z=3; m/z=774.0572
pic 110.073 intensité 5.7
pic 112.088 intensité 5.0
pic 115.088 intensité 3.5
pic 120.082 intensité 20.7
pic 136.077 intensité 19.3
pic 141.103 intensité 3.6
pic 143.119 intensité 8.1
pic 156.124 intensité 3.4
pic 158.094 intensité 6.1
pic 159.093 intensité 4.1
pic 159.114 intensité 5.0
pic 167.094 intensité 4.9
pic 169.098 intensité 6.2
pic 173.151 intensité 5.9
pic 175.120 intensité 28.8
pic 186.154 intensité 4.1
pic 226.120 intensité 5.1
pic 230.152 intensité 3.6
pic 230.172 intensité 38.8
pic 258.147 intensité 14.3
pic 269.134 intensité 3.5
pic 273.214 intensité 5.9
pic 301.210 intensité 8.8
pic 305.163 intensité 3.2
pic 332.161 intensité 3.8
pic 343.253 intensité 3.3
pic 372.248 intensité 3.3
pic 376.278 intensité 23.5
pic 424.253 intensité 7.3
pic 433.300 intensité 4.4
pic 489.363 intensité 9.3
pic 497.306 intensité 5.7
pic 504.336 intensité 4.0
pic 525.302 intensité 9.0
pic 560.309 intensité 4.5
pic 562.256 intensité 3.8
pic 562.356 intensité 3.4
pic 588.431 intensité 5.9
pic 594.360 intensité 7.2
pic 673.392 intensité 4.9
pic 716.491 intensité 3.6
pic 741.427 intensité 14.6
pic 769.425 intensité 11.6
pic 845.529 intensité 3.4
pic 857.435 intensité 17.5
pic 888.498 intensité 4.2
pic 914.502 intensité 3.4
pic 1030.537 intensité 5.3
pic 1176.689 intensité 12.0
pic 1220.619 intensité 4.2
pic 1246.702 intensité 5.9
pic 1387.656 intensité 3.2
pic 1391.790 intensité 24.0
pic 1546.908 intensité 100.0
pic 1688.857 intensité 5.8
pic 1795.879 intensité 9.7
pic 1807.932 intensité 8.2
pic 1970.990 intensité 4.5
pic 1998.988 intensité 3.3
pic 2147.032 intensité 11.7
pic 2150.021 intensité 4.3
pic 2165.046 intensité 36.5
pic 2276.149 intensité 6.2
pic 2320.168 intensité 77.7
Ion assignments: 175.12 = y1 +R, 857.44 = y6, 1795.88 = y13, 424.25 = b1 +(tmt)-H(cam), 525.30 = b2 +T, 769.43 = b4 +PF, 1030.54 = b6 +FN, 1688.86 = b11, 1998.99 = b13 +FY, 158.09 = y1-NH3, 305.16 = y2-NH3, 1387.66 = y10-NH3, 497.31 = a2, 594.36 = a3, 741.43 = a4, 1970.99 = a13, 2320.17 = precursor, 110.07 = H immonium, 112.09 = R-NH3 immonium, 120.08 = F immonium, 136.08 = Y immonium, 230.17 = whole tag
Putative IDs:
1. (tmt)-H(cam)TPFFNNYRPQFYFR - 90%
Calculated monoisotopic mass: 2319.1540 Da
Precursor error: -1.8 ppm
Matched intensity: 44%
Backbone bonds with an ion: 8 of 14
Measured neutral mass: 2319.150 Da
Order not fixed by the main ion series: P3-F4, F5-N6, N7-R9, P10-Q11, F12-Y13

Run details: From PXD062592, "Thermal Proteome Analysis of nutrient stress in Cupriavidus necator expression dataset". Taxonomy: Cupriavidus necator H16. The study examines how Cupriavidus necator H16 responds to nitrogen limitation, which induces PHA bioplastic production. Cells were grown 48 h in minimal gluconate medium with full or limited ammonium. They were compared by expression proteomics and by TMT-labelled thermal proteome profiling of intact cells across a heat gradient. Experimental condition: strain: H16; material: cells. Enzyme used for proteolysis: trypsin. Instrument = Q Exactive. Fragments with a clear isotope pattern were recalculated as singly charged ions.